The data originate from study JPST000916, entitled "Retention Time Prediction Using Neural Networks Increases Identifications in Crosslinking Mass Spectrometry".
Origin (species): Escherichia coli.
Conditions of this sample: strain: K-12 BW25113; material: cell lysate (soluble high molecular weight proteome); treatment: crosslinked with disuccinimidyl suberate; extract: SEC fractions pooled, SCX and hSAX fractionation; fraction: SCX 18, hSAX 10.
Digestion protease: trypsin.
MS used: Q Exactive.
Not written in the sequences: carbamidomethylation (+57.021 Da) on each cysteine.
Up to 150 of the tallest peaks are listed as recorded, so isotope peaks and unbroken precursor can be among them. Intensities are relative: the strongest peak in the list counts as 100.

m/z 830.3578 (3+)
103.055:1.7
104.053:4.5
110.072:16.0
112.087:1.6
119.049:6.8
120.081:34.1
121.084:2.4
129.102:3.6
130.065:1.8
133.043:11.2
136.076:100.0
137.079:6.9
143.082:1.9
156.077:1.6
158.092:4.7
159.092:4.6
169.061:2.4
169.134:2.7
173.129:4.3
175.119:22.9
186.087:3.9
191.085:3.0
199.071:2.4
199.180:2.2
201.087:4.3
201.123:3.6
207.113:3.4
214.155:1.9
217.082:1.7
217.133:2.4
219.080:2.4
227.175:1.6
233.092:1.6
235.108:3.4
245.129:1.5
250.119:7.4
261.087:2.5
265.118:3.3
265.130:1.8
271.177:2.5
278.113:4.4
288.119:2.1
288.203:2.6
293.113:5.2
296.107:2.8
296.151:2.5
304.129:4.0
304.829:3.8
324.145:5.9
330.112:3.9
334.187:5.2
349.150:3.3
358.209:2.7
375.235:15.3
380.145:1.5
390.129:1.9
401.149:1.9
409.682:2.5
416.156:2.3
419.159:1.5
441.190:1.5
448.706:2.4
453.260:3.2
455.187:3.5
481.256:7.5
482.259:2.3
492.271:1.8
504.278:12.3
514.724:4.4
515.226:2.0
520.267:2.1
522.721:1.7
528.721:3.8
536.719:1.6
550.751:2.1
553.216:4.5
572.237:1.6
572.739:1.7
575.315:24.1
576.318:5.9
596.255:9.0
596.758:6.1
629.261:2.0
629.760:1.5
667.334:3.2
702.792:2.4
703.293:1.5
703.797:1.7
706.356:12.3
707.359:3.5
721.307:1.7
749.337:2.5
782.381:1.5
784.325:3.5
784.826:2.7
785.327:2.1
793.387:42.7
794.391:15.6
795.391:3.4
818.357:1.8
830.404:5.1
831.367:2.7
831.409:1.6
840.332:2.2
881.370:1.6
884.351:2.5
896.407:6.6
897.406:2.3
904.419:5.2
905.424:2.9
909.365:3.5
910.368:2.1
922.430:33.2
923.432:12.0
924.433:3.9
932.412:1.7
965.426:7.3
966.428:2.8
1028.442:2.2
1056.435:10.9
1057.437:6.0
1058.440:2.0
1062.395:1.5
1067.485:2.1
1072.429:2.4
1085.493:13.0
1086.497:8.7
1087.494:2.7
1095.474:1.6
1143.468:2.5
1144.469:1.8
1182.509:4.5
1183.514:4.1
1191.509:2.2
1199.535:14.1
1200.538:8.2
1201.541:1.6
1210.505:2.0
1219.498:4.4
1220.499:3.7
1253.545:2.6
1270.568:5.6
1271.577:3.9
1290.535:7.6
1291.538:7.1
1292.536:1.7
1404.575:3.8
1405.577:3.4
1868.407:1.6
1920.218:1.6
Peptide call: FPVHWGGDCYANYESMAESLR
Assignment confidence: very high, 99%
Close rivals: none found
PTMs: only the fixed ones
Error: -2.4 ppm
Share of listed intensity explained: 81%
Bond coverage: 16 of 20
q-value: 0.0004
Protein match: Alpha-xylosidase (yicI, P31434)
Position in protein: 475-495
Organism: Escherichia coli
Interpreted peaks: imm(M) (104.053) | imm(H) (110.072) | imm(R-NH3) (112.087) | imm(F) (120.081) | imm(F) isotope (121.084) | imm(C(cam)) (133.043) | imm(Y) (136.076) | imm(Y) isotope (137.079) | y1-NH3 (158.092) | imm(W) (159.092) | internal SL-CO (173.129) | y1 (175.119) | internal AN (186.087) | internal SM-CO (191.085) | internal ES-H2O (199.071) | internal AE (201.087) | internal SL (201.123) | internal YA-CO (207.113) | internal ES (217.082) | a2 (217.133) | internal SM (219.080) | internal YA (235.108) | b2 (245.129) | internal NY-CO (250.119) | internal YE-CO (265.118) | y2-NH3 (271.177) | internal NY (278.113) | internal AES (288.119) | y2 (288.203) | internal YE (293.113) | internal HW-CO (296.151) | internal HW (324.145) | internal PVH (334.187) | internal YAN (349.150) | y3-NH3 (358.209) | y3 (375.235) | internal YES (380.145) | internal WGGD (416.156) | internal ESMA (419.159) | b8++ (448.706) | a4 (453.260) | b4 (481.256) | b4 isotope (482.259) | y4 (504.278) | internal PVHW (520.267) | b9++ (528.721) | y5 (575.315) | y5 isotope (576.318) | b5 (667.334) | b12++ (702.792) | b12++ isotope (703.293) | b12++ 2nd isotope (703.797) | y6 (706.356) | y6 isotope (707.359) | b13++ (784.325) | b13++ isotope (784.826) | b13++ 2nd isotope (785.327) | y7 (793.387) | y7 isotope (794.391) | y7 2nd isotope (795.391) | b14-NH3++ (840.332) | b8 (896.407) | b8 isotope (897.406) | y8-H2O (904.419) | y8-H2O isotope (905.424) | y8 (922.430) | y8 isotope (923.432) | y8 2nd isotope (924.433) | a9 (1028.442) | b9 (1056.435) | b9 isotope (1057.437) | b9 2nd isotope (1058.440) | y9-H2O (1067.485) | y9 (1085.493) | y9 isotope (1086.497) | y9 2nd isotope (1087.494) | y10-NH3 (1182.509) | y10-NH3 isotope (1183.514) | a10 (1191.509) | y10 (1199.535) | y10 isotope (1200.538) | y10 2nd isotope (1201.541) | b10 (1219.498) | b10 isotope (1220.499) | y11-NH3 (1253.545) | y11 (1270.568) | y11 isotope (1271.577) | b11 (1290.535) | b11 isotope (1291.538) | b11 2nd isotope (1292.536) | b12 (1404.575) | b12 isotope (1405.577)